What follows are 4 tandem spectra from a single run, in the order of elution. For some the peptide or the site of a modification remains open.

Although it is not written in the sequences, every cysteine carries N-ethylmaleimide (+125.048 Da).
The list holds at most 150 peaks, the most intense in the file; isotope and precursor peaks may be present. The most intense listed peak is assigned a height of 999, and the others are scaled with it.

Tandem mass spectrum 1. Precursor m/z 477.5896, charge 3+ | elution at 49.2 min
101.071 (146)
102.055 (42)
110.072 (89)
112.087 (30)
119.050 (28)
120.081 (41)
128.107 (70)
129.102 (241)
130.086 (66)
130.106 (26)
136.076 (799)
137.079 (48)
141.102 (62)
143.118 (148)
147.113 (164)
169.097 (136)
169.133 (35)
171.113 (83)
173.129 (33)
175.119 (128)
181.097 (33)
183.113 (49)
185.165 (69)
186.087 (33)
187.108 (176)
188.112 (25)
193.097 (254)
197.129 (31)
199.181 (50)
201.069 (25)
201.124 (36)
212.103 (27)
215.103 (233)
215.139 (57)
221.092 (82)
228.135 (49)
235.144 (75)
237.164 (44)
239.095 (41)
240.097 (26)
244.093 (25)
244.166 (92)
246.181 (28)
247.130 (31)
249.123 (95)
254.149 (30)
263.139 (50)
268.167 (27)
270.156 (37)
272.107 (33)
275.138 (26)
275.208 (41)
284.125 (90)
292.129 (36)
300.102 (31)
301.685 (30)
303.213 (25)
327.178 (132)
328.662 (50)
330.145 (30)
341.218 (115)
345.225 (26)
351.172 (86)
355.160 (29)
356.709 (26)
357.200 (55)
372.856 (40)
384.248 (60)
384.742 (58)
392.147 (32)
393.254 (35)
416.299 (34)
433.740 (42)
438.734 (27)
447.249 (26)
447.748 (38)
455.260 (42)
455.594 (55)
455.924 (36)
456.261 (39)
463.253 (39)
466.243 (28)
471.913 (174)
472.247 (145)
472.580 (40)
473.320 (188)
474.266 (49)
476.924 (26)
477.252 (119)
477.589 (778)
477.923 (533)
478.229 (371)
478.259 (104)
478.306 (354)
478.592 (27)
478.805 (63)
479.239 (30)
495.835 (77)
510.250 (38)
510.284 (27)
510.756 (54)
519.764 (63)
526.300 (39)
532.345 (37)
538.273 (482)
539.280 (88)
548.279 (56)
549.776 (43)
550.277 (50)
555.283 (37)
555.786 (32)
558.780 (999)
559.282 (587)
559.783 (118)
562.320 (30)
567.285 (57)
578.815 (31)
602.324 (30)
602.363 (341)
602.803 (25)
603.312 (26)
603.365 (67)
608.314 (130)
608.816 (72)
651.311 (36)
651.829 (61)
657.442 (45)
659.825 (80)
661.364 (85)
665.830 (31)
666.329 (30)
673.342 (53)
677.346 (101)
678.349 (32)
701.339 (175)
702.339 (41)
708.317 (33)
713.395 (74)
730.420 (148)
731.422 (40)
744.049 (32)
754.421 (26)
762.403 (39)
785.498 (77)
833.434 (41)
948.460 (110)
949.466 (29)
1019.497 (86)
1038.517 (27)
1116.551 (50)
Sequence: (+42.01)-RAGPNYQEGLRK [fairly confident]
Observed mass: 1429.747 Da
Ions assigned: 147.11 y1 | 303.21 y2 | 416.30 y3 | 473.32 y4 | 237.16 y4^2 | 602.36 y5 | 301.69 y5^2 | 730.42 y6 | 447.25 y7^2 | 270.16 b2 | 327.18 b3 | 538.27 b5 | 701.34 b6 | 351.17 b6^2 | 129.10 y1-18 | 130.09 y1-17 | 713.40 y6-17 | 356.71 y6-18^2 | 357.20 y6-17^2 | 438.73 y7-17^2 | 608.31 y11-17^2 | 673.34 a6 | 471.91 p-17^3 | 477.59 p^3 | 101.07 Imm-Q | 102.06 Imm-E | 112.09 Imm-R-17 | 136.08 Imm-Y | 130.11 y1-18 iso1 | 137.08 Imm-Y iso1 | 472.25 p-17^3 iso1 | 472.58 p-17^3 iso2 | 477.92 p^3 iso1 | 478.26 p^3 iso2 | 478.59 p^3 iso3 | 539.28 b5 iso1 | 603.37 y5 iso1 | 608.82 y11-17^2 iso1 | 702.34 b6 iso1 | 731.42 y6 iso1

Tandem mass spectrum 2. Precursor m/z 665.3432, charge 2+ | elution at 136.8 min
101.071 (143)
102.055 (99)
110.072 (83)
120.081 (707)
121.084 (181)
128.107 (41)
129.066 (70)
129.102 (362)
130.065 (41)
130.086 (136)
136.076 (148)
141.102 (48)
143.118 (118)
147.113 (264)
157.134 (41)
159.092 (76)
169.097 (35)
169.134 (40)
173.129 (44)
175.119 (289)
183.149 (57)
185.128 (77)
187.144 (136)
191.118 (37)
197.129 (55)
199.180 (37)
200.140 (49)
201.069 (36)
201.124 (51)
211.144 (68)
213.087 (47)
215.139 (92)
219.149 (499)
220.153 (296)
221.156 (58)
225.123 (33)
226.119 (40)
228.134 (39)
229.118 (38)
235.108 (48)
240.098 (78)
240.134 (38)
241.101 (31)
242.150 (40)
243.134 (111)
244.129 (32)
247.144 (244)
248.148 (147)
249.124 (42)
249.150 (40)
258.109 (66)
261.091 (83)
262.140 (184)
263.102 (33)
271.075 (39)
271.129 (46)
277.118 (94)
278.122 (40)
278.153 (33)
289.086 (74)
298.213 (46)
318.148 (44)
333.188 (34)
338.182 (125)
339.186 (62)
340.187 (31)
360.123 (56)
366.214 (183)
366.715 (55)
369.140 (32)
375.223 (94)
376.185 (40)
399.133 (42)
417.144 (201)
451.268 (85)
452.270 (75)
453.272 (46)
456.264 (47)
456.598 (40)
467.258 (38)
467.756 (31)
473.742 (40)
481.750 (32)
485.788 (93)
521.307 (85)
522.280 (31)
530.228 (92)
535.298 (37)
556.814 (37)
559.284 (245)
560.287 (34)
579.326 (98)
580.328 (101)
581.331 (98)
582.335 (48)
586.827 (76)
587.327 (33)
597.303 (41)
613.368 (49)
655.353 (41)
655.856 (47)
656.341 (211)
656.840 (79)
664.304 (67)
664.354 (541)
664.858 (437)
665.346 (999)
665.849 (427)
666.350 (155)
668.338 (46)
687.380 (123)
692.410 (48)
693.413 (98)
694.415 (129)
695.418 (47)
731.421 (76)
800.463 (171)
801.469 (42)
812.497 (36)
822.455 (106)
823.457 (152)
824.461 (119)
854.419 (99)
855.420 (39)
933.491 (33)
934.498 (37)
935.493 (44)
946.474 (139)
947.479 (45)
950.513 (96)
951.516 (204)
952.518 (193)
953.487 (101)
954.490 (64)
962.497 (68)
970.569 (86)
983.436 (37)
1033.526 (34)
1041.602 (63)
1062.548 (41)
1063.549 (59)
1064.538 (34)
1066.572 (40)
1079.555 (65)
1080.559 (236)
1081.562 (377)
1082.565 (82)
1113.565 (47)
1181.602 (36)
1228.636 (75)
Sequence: (+42.01)-DMAGLLKPESAR [leaning]
Observed mass: 1328.672 Da
Ions assigned: 175.12 y1 | 333.19 y3 | 559.28 y5 | 687.38 y6 | 800.46 y7 | 970.57 y9 | 485.79 y9^2 | 1041.60 y10 | 521.31 y10^2 | 586.83 y11^2 | 289.09 b2 | 360.12 b3 | 417.14 b4 | 530.23 b5 | 271.08 b2-18 | 399.13 b4-18 | 261.09 a2 | 656.34 p-18^2 | 665.35 p^2 | 102.06 Imm-E | 560.29 y5 iso1 | 587.33 y11^2 iso1 | 656.84 p-18^2 iso1 | 665.85 p^2 iso1 | 666.35 p^2 iso2 | 801.47 y7 iso1

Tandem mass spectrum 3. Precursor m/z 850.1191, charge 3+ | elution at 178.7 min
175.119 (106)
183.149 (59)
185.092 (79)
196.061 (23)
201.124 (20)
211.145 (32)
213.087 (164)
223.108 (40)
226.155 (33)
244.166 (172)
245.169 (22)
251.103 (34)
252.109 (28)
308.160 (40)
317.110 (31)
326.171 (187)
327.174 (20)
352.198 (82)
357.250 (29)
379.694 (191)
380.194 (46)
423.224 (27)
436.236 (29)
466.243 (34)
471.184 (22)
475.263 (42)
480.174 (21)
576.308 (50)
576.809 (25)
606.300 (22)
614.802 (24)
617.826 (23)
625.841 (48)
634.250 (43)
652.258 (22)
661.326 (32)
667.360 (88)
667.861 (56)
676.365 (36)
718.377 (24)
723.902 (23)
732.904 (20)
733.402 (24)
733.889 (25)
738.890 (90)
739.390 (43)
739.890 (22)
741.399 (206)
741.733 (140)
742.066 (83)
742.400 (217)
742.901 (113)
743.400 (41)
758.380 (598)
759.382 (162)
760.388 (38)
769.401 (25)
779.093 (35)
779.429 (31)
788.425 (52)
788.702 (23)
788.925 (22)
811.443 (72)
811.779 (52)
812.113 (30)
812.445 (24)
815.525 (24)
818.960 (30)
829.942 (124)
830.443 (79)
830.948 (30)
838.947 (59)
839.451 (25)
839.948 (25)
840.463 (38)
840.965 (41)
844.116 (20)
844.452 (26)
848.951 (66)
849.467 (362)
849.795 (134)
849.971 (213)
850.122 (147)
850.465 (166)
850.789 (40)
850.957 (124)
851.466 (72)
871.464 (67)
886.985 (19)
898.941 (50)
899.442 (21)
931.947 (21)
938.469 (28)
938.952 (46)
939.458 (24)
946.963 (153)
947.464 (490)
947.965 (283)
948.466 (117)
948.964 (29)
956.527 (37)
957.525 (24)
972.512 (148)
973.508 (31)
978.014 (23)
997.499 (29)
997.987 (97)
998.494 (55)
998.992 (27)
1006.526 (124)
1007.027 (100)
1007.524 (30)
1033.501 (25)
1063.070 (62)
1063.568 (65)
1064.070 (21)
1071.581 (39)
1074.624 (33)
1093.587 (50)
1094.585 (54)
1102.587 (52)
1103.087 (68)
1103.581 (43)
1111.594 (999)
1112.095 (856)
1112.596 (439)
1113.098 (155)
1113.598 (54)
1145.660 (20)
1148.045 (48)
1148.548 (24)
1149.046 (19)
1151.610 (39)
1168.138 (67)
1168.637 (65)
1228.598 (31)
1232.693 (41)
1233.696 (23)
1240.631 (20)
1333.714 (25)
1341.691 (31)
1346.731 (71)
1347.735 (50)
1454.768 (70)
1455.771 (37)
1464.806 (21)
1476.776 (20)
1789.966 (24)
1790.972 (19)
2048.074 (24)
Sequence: DPLPIGNERLELEVTLPGEGKDR via the M+1 peak [confident]
Observed mass: 2547.335 Da (M+1 peak)
Ions assigned: 175.12 y1 | 475.26 y4 | 661.33 y6 | 758.38 y7 | 379.69 y7^2 | 871.46 y8 | 436.24 y8^2 | 972.51 y9 | 1071.58 y10 | 978.01 y17^2 | 1006.53 y18^2 | 1063.07 y19^2 | 1111.59 y20^2 | 741.40 y20^3 | 1168.14 y21^2 | 779.09 y21^3 | 811.44 y22^3 | 213.09 b2 | 326.17 b3 | 423.22 b4 | 617.83 b11^2 | 1476.78 b13 | 738.89 b13^2 | 788.43 b14^2 | 838.95 b15^2 | 1789.97 b16 | 1102.59 y20-18^2 | 308.16 b3-18 | 829.94 b15-18^2 | 185.09 a2 | 183.15 int(PL-28) | 201.12 int(VT) | 211.15 int(PL) | 327.17 b3 iso1 | 380.19 y7^2 iso1 | 739.39 b13^2 iso1 | 739.89 b13^2 iso2 | 741.73 y20^3 iso1 | 742.07 y20^3 iso2 | 742.40 y20^3 iso3 | 759.38 y7 iso1 | 760.39 y7 iso2 | 779.43 y21^3 iso1 | 788.93 b14^2 iso1 | 811.78 y22^3 iso1 | 812.11 y22^3 iso2 | 812.45 y22^3 iso3 | 830.44 b15-18^2 iso1 | 830.95 b15-18^2 iso2 | 839.45 b15^2 iso1 | 839.95 b15^2 iso2 | 973.51 y9 iso1 | 1007.03 y18^2 iso1 | 1007.52 y18^2 iso2 | 1063.57 y19^2 iso1 | 1064.07 y19^2 iso2 | 1103.09 y20-18^2 iso1 | 1103.58 y20-18^2 iso2 | 1112.10 y20^2 iso1 | 1112.60 y20^2 iso2 | 1113.10 y20^2 iso3 | 1168.64 y21^2 iso1 | 1790.97 b16 iso1

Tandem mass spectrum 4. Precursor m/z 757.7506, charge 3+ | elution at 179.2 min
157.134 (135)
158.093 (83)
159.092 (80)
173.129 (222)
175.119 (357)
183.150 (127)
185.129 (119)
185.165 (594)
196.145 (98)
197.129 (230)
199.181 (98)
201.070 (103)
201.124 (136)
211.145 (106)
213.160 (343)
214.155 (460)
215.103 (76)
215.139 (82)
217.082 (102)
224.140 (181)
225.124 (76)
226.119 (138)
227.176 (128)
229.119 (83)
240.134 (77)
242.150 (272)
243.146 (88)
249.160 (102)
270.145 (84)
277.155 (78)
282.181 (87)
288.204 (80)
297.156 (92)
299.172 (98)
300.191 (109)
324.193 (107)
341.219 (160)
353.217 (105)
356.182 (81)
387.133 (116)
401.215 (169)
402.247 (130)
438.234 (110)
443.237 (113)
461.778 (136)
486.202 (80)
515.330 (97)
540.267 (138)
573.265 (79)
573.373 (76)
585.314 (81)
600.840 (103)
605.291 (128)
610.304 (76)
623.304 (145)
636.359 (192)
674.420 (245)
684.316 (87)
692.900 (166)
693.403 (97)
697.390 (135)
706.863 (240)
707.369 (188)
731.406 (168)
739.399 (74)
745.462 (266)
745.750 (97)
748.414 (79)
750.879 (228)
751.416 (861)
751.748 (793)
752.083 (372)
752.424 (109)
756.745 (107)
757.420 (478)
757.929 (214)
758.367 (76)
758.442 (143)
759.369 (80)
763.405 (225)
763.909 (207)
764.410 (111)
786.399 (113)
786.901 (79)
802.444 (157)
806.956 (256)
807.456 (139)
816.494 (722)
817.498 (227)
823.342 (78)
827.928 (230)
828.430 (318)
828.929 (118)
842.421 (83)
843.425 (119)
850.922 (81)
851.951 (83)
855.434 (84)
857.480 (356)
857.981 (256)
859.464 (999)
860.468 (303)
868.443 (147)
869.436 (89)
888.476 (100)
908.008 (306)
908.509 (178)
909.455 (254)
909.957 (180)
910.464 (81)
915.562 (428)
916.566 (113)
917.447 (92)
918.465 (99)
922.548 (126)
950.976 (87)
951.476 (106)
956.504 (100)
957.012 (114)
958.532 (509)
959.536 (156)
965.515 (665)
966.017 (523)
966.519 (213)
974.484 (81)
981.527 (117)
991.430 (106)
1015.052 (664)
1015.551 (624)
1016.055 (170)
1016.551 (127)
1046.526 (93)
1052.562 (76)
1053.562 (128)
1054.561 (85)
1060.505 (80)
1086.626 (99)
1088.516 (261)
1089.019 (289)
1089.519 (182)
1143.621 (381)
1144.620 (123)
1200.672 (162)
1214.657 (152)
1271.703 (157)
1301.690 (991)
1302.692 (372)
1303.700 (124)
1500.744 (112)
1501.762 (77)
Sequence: QLVDTTVEIANKVGASEIINR via the M+1 peak [confident]
Observed mass: 2270.230 Da (M+1 peak)
Ions assigned: 175.12 y1 | 402.25 y3 | 515.33 y4 | 731.41 y6 | 802.44 y7 | 859.46 y8 | 958.53 y9 | 1086.63 y10 | 1200.67 y11 | 600.84 y11^2 | 1271.70 y12 | 636.36 y12^2 | 692.90 y13^2 | 806.96 y15^2 | 857.48 y16^2 | 908.01 y17^2 | 965.52 y18^2 | 1015.05 y19^2 | 242.15 b2 | 341.22 b3 | 158.09 y1-17 | 748.41 y14-18^2 | 956.50 y18-18^2 | 224.14 b2-18 | 225.12 b2-17 | 324.19 b3-17 | 438.23 b4-18 | 540.27 b5-17 | 739.40 b7-18 | 868.44 b8-18 | 981.53 b9-18 | 1052.56 b10-18 | 697.39 b13-18^2 | 214.16 a2 | 751.42 p-18^3 | 757.42 p^3 | 157.13 int(IA-28) | 173.13 int(TV-28) | 185.13 int(IA) | 185.17 int(LV-28) | 199.18 int(II-28) | 201.12 int(TV) | 213.16 int(LV) | 215.10 int(VD) | 217.08 int(DT) | 227.18 int(II) | 229.12 int(VE) | 243.15 int(NK) | 299.17 int(IAN) | 693.40 y13^2 iso1 | 751.75 p-18^3 iso1 | 752.08 p-18^3 iso2 | 752.42 p-18^3 iso3 | 807.46 y15^2 iso1 | 857.98 y16^2 iso1 | 860.47 y8 iso1 | 908.51 y17^2 iso1 | 957.01 y18-18^2 iso1 | 959.54 y9 iso1 | 966.02 y18^2 iso1 | 966.52 y18^2 iso2 | 1015.55 y19^2 iso1 | 1016.06 y19^2 iso2 | 1016.55 y19^2 iso3 | 1053.56 b10-18 iso1 | 1054.56 b10-18 iso2

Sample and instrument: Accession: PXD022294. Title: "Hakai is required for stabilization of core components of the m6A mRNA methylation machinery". Origin (species): Drosophila melanogaster. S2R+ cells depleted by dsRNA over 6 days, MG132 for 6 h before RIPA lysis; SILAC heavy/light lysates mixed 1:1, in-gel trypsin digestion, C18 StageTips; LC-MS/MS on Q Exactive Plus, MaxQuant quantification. The sample: strain: S2R+; material: cells; genotype: control knockdown (lacZ dsRNA). Cleaved with trypsin. Instrument: Q Exactive Plus; fragmentation: HCD.